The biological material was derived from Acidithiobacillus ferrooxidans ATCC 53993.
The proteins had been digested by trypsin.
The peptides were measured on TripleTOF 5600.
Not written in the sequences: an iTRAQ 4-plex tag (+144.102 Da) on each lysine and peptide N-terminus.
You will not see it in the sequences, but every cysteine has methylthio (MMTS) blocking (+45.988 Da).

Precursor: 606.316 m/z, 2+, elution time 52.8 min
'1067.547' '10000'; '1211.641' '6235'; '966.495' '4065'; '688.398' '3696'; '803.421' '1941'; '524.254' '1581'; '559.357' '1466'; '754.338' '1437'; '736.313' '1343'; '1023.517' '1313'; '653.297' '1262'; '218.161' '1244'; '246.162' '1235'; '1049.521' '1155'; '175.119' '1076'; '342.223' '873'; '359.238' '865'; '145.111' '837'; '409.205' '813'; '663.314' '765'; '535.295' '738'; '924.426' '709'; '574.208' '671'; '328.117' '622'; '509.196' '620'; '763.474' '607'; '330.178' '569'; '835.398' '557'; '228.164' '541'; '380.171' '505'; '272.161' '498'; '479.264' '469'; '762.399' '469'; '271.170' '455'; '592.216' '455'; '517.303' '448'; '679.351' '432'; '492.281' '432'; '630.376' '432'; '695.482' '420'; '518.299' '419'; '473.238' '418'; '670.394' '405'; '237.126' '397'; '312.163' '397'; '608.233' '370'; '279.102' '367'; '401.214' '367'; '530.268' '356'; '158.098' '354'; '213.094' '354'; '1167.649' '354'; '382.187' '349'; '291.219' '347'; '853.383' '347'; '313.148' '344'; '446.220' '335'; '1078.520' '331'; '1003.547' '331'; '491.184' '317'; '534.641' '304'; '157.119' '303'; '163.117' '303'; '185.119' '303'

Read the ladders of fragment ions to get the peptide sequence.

Neutral precursor mass: 1210.617 Da, from m/z 606.316 at charge 2+.

y series, read from the C-terminus, beginning at water plus a proton (19.018):
y1 175.119: +156.101 = R
y3 359.238: +184.119 = a gap (could be A + L/I, in either order)
y5 559.357: +200.119 = a gap (could be L/I + S, or T + V, in either order)
y6 688.398: +129.041 = E
y7 803.421: +115.023 = D
y8 966.495: +163.074 = Y
From the last y ion to the whole peptide (MH+): 245.13 = T with the terminal +144.10

Starting from a proton (1.007), the b series reads from the N-terminus:
b ion 524.254: +523.247 = an unresolved gap
b ion 653.297: +129.043 = E
b ion 754.338: +101.041 = T
b ion 924.426: +170.088 = a gap (could be A + V, or G + L/I, in either order)
What remains between the final b ion and the whole peptide (MH+, less water)? 269.19 = a gap (could be L/I + R, in either order)

Between the cleavages of b 754.338 and y 359.238, by the precursor mass: 99.06 = V
Between the cleavages of b 924.426 and y 359.238, by the precursor mass: 71.03 = A
Between the cleavages of b 924.426 and y 175.119, by the precursor mass: 113.09 = L/I

With a calculated mass of 1210.632 Da, TYDETVALR is the matched peptide. Note that the steps do not separate L from I.

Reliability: almost certain
Matched peaks: 1211.641 p, 966.495 y8, 688.398 y6, 803.421 y7, 524.254 b3, 559.357 y5, 754.338 b5, 736.313 b5-H2O, 653.297 b4, 218.161 a1, 175.119 y1, 359.238 y3, 145.111 cleaved tag, 924.426 b7, 835.398 b6-H2O, 272.161 int TVA, 670.394 y6-H2O